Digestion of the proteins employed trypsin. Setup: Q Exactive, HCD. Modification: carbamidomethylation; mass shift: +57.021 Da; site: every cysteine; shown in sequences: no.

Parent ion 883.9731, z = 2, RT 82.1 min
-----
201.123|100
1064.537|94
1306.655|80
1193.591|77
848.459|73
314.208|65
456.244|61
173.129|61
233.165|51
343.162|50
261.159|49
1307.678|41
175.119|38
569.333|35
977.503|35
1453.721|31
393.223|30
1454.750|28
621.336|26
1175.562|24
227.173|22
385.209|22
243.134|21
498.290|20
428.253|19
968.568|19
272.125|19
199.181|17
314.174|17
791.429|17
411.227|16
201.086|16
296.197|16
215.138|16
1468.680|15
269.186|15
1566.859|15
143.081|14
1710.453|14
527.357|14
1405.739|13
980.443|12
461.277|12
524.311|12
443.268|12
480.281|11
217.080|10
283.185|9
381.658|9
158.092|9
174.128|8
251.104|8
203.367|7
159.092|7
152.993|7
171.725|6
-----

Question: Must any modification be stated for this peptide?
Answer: No modification to report.

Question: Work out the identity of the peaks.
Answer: 175.119: y1 +R, 393.223: y3 +FA, 621.336: y5 +VE, 848.459: y8 +GAV, 977.503: y9 +E, 1064.537: y10 +S, 1193.591: y11 +E, 1306.655: y12 +L, 1453.721: y13 +F, 201.123: b2 +SL, 314.208: b3 +L, 461.277: b4 +F, 158.092: y1-17, 1175.562: y11-18, 296.197: b3-18, 443.268: b4-18, 173.129: a2, 199.181: internal LL-28, 215.138: internal LE-28, 217.080: internal ES, 227.173: internal LL, 233.165: internal LF-28, 243.134: internal LE, 261.159: internal LF

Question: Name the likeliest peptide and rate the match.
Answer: SLLFLESEGAVVEFAR (confidence 99%)